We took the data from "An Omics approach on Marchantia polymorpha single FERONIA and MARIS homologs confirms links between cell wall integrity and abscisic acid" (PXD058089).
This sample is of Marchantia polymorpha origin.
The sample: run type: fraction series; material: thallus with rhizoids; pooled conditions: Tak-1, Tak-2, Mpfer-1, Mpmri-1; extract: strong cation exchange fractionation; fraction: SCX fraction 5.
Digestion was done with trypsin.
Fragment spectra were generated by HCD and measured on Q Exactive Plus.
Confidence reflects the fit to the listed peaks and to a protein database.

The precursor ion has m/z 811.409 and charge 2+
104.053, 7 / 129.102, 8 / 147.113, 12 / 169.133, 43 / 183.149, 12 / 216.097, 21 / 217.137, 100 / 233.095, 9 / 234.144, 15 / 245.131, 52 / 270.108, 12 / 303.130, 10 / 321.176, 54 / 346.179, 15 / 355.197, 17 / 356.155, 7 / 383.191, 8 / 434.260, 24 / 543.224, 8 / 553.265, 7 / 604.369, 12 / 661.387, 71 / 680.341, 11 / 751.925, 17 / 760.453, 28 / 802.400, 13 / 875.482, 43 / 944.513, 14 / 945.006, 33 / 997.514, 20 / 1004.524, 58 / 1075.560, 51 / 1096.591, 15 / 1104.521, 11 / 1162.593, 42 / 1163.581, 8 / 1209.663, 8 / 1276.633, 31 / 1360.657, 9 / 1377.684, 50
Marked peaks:
mz,ion
147.113,y(1)
234.144,y(2)
321.176,y(3)
434.260,y(4)
604.369,y(6)
661.387,y(7)
760.453,y(8)
875.482,y(9)
1004.524,y(10)
1075.560,y(11)
1162.593,y(12)
1276.633,y(13)
1377.684,y(14)
245.131,b(2)
346.179,b(3)
129.102,y(1)-H2O
1360.657,y(14)-NH3
680.341,y(14)-H2O²⁺
217.137,a(2)
802.400,precursor-H2O²⁺
216.097,internal TN
233.095,internal MT
303.130,internal TNS
104.053,M immonium
Potential peptides: {"IMTNSAEDVGGLISSK": "near certain, 99%"}
Molecular formula: C67H116N18O26S | Theoretical neutral mass: 1620.8029 Da | Backbone bonds with an ion: 13 of 15 | Observed mass: 1620.803 Da